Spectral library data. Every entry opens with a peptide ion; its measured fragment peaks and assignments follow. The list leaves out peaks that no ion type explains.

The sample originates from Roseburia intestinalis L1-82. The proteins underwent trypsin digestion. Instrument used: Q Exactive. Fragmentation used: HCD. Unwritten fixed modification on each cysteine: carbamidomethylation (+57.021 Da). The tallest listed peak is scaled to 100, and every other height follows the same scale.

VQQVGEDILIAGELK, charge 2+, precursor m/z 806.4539
129.066 : 15 (int. AG)
129.102 : 62 (y1-H2O)
130.086 : 11 (y1-NH3)
147.113 : 24 (y1)
187.071 : 16 (int. GE)
200.139 : 34 (a2)
201.123 : 17 (int. DI-CO)
211.108 : 30 (b2-NH3)
215.139 : 30 (int. EL-CO)
228.134 : 100 (b2)
229.118 : 12 (int. DI)
240.098 : 12 (int. AGE-H2O)
243.134 : 22 (int. EL)
257.124 : 17 (int. QQ)
258.109 : 11 (int. AGE)
260.197 : 19 (y2)
302.098 : 11 (int. GED)
339.166 : 19 (b3-NH3)
356.193 : 69 (b3)
446.261 : 25 (y4)
517.299 : 35 (y5)
630.382 : 22 (y6)
683.884 : 11 (y13-H2O++)
743.467 : 28 (y7)
856.549 : 14 (y8)
971.582 : 16 (y9)
1100.621 : 11 (y10)
1157.643 : 69 (y11)
1256.713 : 31 (y12)
1367.750 : 19 (y13-NH3)
1384.773 : 17 (y13)
Conf.: confident, 99%

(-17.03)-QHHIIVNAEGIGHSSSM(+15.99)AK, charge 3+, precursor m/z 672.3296
147.113 : 17 (y1)
167.093 : 8 (int. GH-CO)
186.087 : 3 (int. NA)
195.087 : 8 (int. GH)
199.180 : 8 (int. II-CO)
214.118 : 9 (int. VN)
218.150 : 11 (y2)
221.103 : 21 (a2)
223.155 : 16 (int. HI-CO)
225.098 : 5 (int. HS)
227.175 : 9 (int. II)
249.098 : 39 (b2)
251.150 : 13 (int. HI)
327.202 : 4 (int. IVN)
350.175 : 5 (y7-CH4SO++)
358.162 : 17 (a3)
382.173 : 10 (y7++)
386.156 : 100 (b3)
410.686 : 4 (y8++)
413.220 : 7 (b7++)
448.740 : 4 (b8++)
471.246 : 19 (a4)
499.241 : 62 (b4)
539.251 : 8 (y5)
562.283 : 12 (y6-CH4SO)
612.324 : 27 (b5)
626.281 : 26 (y6)
652.795 : 8 (y13++)
699.341 : 4 (y7-CH4SO)
702.329 : 4 (y14++)
711.394 : 12 (b6)
756.366 : 21 (y8-CH4SO)
758.875 : 4 (y15++)
763.340 : 10 (y7)
820.360 : 27 (y8)
825.436 : 12 (b7)
896.474 : 11 (b8)
926.471 : 9 (y10-CH4SO)
990.468 : 16 (y10)
1025.511 : 7 (b9)
1082.539 : 8 (b10)
1083.535 : 9 (b10 13C)
1119.506 : 4 (y11)
Conf.: confident, 99%

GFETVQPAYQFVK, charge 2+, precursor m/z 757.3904
120.081 : 96 (immonium F)
129.102 : 51 (y1-H2O)
130.086 : 16 (y1-NH3)
136.076 : 52 (immonium Y)
147.113 : 27 (y1)
169.097 : 14 (int. PA)
173.128 : 39 (int. TV-CO)
177.102 : 98 (a2)
183.113 : 11 (int. TV-H2O)
201.123 : 27 (int. TV)
205.097 : 81 (b2)
213.087 : 41 (int. ET-H2O)
228.134 : 16 (int. VQ)
231.097 : 14 (int. ET)
246.181 : 10 (y2)
292.129 : 11 (int. YQ)
334.140 : 16 (b3)
393.249 : 18 (y3)
417.176 : 45 (b4-H2O)
435.187 : 17 (b4)
460.219 : 22 (int. QPAY)
516.245 : 17 (b5-H2O)
521.309 : 11 (y4)
607.287 : 21 (int. PAYQF)
684.371 : 10 (y5)
706.356 : 11 (int. PAYQFV)
852.461 : 100 (y7)
963.494 : 41 (y8-NH3)
980.520 : 11 (y8)
1079.590 : 11 (y9)
1180.634 : 11 (y10)
Conf.: confident, 99%

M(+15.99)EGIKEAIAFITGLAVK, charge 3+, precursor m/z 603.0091
129.102 : 30 (y1-H2O)
130.086 : 12 (y1-NH3)
143.118 : 5 (int. GI-CO)
147.112 : 23 (y1)
157.133 : 5 (int. AI-CO)
171.113 : 6 (int. GI)
185.128 : 6 (int. AI)
187.144 : 6 (int. IT-CO)
191.118 : 23 (int. AF-CO)
215.139 : 10 (int. IT)
219.113 : 13 (int. AF)
233.165 : 28 (int. FI-CO)
242.150 : 19 (int. GLA)
246.181 : 23 (y2)
249.089 : 16 (a2)
254.150 : 5 (int. ITG-H2O)
259.075 : 10 (b2-H2O)
261.160 : 11 (int. FI)
272.160 : 23 (int. ITG)
277.084 : 17 (b2)
317.218 : 22 (y3)
329.182 : 11 (int. KEA)
334.106 : 18 (b3)
343.197 : 31 (int. TGLA)
388.187 : 10 (b7++)
419.195 : 16 (a4)
442.266 : 17 (int. IKEA)
447.190 : 21 (b4)
487.324 : 31 (y5)
588.372 : 100 (y6)
701.455 : 66 (y7)
704.329 : 5 (b6)
775.366 : 32 (b7)
824.451 : 5 (b8-CH4SO)
848.522 : 33 (y8)
888.450 : 14 (b8)
919.562 : 28 (y9)
959.488 : 25 (b9)
1106.560 : 11 (b10)
Conf.: confident, 99%

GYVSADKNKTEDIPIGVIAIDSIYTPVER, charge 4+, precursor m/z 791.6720
221.092 : 14 (b2)
229.118 : 6 (int. DI)
237.123 : 3 (int. YT-CO)
249.160 : 4 (int. IY-CO)
250.645 : 4 (y4++)
265.118 : 2 (int. YT)
268.165 : 9 (int. PIG)
270.181 : 3 (int. IGV)
277.154 : 4 (int. IY)
287.135 : 3 (y2-NH3)
298.139 : 8 (int. IDS-H2O)
300.155 : 5 (int. AID)
304.161 : 3 (y2)
316.150 : 4 (int. IDS)
320.160 : 9 (b3)
326.171 : 3 (int. DIP)
341.218 : 3 (int. GVIA)
367.233 : 13 (int. PIGV)
407.192 : 4 (b4)
413.239 : 3 (int. IAID)
460.219 : 3 (b5-H2O)
480.318 : 7 (int. PIGVI)
483.256 : 9 (y4-NH3)
500.283 : 36 (y4)
551.355 : 6 (int. PIGVIA)
563.621 : 2 (b16+++)
601.331 : 37 (y5)
654.807 : 2 (b12++)
711.348 : 8 (b13++)
746.383 : 6 (y6-H2O)
764.393 : 100 (y6)
816.416 : 3 (b15++)
836.419 : 2 (b16-NH3++)
844.928 : 22 (b16++)
877.478 : 14 (y7)
885.458 : 3 (b17-H2O++)
885.954 : 5 (b17-NH3++)
894.462 : 39 (b17++)
951.005 : 10 (b18++)
964.509 : 23 (y8)
986.523 : 12 (b19++)
1061.525 : 6 (y9-H2O)
1079.536 : 32 (y9)
1135.090 : 4 (b22-H2O++)
1192.621 : 8 (y10)
1263.658 : 5 (y11)
1308.609 : 3 (b12)
1421.690 : 14 (b13)
Conf.: confident, 99%

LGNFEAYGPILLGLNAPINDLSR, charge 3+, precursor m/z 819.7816
169.097 : 3 (int. AP)
171.113 : 10 (b2)
175.119 : 11 (y1)
183.149 : 17 (int. PI-CO)
186.087 : 4 (int. NA)
199.180 : 6 (int. IL-CO)
201.123 : 4 (int. LS)
211.144 : 8 (int. PI)
227.175 : 6 (int. IL)
228.134 : 6 (int. LN)
262.119 : 3 (int. NF)
262.151 : 5 (y2)
268.165 : 6 (int. GPI)
277.118 : 4 (int. FE)
284.197 : 7 (int. LLG)
285.155 : 19 (b3)
299.171 : 3 (int. LNA)
324.228 : 3 (int. PIL)
348.155 : 4 (int. FEA)
356.193 : 5 (int. GLNA)
375.235 : 19 (y3)
381.249 : 5 (int. GPIL)
404.229 : 5 (a4)
407.724 : 18 (y7++)
432.225 : 3 (b4)
440.212 : 6 (int. PIND)
490.261 : 5 (y4)
494.333 : 4 (int. PILLG)
587.281 : 5 (y5-NH3)
604.305 : 16 (y5)
615.274 : 3 (b6-NH3)
632.303 : 4 (b6)
717.388 : 8 (y6)
778.341 : 7 (b7-NH3)
795.368 : 3 (b7)
797.420 : 5 (y7-NH3)
814.441 : 100 (y7)
835.366 : 5 (b8-NH3)
852.388 : 10 (b8)
885.479 : 23 (y8)
949.438 : 4 (b9)
982.493 : 7 (y9-NH3)
999.521 : 39 (y9)
1044.517 : 3 (b10-H2O)
1045.501 : 4 (b10-NH3)
1062.525 : 17 (b10)
1112.604 : 6 (y10)
1152.600 : 10 (y11-NH3)
1169.627 : 25 (y11)
1175.608 : 9 (b11)
1265.683 : 3 (y12-NH3)
1282.710 : 8 (y12)
1345.721 : 4 (b13)
Conf.: confident, 99%